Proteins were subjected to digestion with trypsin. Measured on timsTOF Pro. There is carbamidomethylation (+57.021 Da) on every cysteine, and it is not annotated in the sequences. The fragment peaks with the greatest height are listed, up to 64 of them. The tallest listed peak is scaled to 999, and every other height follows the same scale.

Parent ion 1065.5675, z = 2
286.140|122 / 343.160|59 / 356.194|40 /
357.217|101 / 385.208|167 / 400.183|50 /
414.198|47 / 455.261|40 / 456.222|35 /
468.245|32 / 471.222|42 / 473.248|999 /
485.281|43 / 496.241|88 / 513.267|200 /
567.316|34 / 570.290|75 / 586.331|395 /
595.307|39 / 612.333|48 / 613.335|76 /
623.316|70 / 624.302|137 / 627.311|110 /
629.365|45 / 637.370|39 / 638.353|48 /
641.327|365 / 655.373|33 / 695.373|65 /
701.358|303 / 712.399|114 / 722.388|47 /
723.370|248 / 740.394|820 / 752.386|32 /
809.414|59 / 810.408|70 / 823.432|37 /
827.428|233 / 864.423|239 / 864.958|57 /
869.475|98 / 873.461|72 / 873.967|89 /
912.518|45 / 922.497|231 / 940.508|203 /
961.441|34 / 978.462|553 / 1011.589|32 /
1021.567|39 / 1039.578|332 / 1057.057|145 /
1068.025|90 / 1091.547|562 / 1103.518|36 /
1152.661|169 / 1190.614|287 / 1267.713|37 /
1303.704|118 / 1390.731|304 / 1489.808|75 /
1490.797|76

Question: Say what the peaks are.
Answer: 473.25 y4 | 586.33 y5 | 701.36 y6 | 864.42 y7 | 978.46 y8 | 1091.55 y9 | 1190.61 y10 | 1303.70 y11 | 1390.73 y12 | 1489.81 y13 | 873.46 y15 2+ | 286.14 b3 | 385.21 b4 | 513.27 b5 | 641.33 b6 | 740.39 b7 | 827.43 b8 | 940.51 b9 | 1039.58 b10 | 1152.66 b11 | 456.22 y4-NH3 | 961.44 y8-NH3 | 496.24 b5-NH3 | 623.32 b6-H2O | 624.30 b6-NH3 | 722.39 b7-H2O | 723.37 b7-NH3 | 809.41 b8-H2O | 922.50 b9-H2O | 1021.57 b10-H2O | 613.34 a6 | 712.40 a7 | 912.52 a9 | 1011.59 a10 | 1057.06 parent-NH3 2+ | 343.16 internal DVQ | 356.19 internal VQQ | 455.26 internal VQQV | 471.22 internal DVQQ | 873.97 y15 2+ isotope

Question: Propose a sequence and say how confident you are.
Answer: GIDVQQVSLVINYDLPNSR
Match confidence: 0.99

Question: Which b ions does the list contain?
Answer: b3, b4, b5, b6, b7, b8, b9, b10 and b11.

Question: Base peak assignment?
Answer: For m/z 473.248, the assignment is y4: the last 4 residues (PNSR), charge 1+.

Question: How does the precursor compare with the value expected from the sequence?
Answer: The theoretical m/z is 1065.5631, which gives an error of +4.1 ppm.

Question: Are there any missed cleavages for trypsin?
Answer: No.